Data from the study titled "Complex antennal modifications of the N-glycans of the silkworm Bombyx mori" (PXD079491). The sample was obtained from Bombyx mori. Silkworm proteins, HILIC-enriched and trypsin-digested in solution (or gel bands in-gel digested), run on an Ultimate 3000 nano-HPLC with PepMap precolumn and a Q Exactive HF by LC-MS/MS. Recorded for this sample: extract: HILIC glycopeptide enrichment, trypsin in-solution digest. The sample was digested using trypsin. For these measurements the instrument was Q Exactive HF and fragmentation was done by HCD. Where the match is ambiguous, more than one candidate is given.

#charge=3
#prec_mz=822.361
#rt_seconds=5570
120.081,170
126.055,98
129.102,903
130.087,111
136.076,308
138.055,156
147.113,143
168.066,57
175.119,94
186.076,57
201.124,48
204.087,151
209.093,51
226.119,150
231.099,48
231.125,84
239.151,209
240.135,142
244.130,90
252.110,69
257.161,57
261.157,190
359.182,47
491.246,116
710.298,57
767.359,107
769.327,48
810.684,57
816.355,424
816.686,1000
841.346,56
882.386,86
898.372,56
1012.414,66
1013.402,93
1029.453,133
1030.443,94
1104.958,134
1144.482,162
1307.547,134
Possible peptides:
1) QKHNYDEDKYDFDFETENK (prob. 99%)
Mods: none
Formula: C108H149N27O40
Calculated monoisotopic mass: 2464.0455 Da
Share of listed intensity explained: 82%
Order taken from the database: Q1-K2, H3-K9, F14-E15, T16-E17
Peak annotations: p-17^3+ = 816.686; y1-18 = 129.102; p-18^3+ = 816.355; imm(Y) = 136.076; b2-18 = 239.151; y2 = 261.157; b2-18^2+ = 120.081; y9 = 1144.482; y1 = 147.113; b2-17 = 240.135; y17^2+ = 1104.958; y10 = 1307.547; y8 = 1029.453; y4 = 491.246; y1-17 = 130.087; y6 = 767.359; b8-17 = 1013.402; y2-17 = 244.130; y7 = 882.386; int. HN = 252.110; b8-18 = 1012.414; b2 = 257.161; b11-17^2+ = 710.298; b13-17^2+ = 841.346; b7-17 = 898.372; int. ET = 231.099; b6-17 = 769.327